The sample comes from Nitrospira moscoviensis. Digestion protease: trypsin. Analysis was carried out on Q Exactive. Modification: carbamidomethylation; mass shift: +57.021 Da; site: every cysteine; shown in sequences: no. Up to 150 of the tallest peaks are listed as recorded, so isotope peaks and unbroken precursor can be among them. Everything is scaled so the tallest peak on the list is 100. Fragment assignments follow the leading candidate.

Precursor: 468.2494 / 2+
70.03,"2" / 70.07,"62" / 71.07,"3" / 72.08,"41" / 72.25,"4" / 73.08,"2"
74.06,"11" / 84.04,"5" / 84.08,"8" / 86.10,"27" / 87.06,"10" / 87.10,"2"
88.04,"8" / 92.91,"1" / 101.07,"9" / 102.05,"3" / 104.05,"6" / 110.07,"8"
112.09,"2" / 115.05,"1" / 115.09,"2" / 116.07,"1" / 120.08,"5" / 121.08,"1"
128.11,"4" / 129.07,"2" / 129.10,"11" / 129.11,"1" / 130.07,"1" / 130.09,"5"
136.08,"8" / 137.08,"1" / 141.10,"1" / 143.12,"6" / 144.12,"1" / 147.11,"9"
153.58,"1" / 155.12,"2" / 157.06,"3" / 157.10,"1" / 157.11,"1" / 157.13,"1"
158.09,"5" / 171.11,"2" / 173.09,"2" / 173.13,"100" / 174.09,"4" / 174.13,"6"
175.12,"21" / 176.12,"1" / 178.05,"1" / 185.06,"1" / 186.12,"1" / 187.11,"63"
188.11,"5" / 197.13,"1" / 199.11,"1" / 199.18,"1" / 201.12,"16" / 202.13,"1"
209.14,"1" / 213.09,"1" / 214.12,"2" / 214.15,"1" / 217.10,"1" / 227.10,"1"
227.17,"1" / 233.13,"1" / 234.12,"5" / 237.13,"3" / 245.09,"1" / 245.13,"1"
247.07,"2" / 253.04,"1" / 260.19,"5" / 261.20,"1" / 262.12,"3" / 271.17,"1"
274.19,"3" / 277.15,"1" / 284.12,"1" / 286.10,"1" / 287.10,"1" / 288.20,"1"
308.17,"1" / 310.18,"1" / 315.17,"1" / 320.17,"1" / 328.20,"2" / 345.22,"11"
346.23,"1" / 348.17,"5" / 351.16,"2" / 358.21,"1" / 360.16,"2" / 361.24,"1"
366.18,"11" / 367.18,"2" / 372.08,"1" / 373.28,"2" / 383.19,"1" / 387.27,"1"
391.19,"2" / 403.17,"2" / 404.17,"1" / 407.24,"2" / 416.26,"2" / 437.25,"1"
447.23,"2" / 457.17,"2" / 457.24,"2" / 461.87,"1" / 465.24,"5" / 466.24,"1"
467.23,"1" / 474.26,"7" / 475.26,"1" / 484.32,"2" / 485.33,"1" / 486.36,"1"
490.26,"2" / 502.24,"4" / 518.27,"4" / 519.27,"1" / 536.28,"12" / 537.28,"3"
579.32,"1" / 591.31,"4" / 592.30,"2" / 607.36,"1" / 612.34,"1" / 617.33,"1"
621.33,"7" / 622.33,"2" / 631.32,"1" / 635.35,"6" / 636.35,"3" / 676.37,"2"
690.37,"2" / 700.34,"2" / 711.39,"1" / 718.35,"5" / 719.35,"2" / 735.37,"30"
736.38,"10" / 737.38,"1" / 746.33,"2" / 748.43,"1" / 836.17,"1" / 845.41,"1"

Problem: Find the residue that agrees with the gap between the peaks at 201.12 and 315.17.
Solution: Here the gap is 114.05, a match for asparagine (N) with its residue mass of 114.04.

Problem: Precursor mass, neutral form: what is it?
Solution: Result 934.484 Da; calc: (m/z − 1.00728) × 2.

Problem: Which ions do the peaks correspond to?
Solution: 173.13 a2, 72.08 imm(V), 735.37 y6, 86.10 imm(L/I), 175.12 y1, 201.12 b2, 345.22 y3, 74.06 a1, 87.06 imm(N), 736.38 y6 13C, 621.33 y5, 474.26 y4, 174.13 a2 13C, 143.12 int. GL-CO, 234.12 int. NF-CO, 718.35 y6-NH3, 84.04 imm(E-H2O), 120.08 imm(F), 158.09 y1-NH3, 262.12 int. NF, 102.05 imm(E), 112.09 imm(R-NH3), 171.11 int. GL, 328.20 y3-NH3, 719.35 y6-NH3 13C, 457.24 y4-NH3, 622.33 y5 13C, 214.12 int. VN, 87.10 imm(L/I) 13C, 73.08 imm(V) 13C, 271.17 y2-NH3, 176.12 y1 13C, 737.38 y6 13C2, 315.17 b3, 288.20 y2, 144.12 int. GL-CO 13C, 186.12 int. VN-CO, 202.13 b2 13C, 121.08 imm(F) 13C, 157.11 y1-H2O, 346.23 y3 13C

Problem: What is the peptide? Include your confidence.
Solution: TVNFEGLR
ID confidence: 99%

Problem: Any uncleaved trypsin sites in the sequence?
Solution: No missed sites.

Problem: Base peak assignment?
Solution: m/z 173.13 represents a2, namely the first 2 residues (TV), charge 1+, minus CO.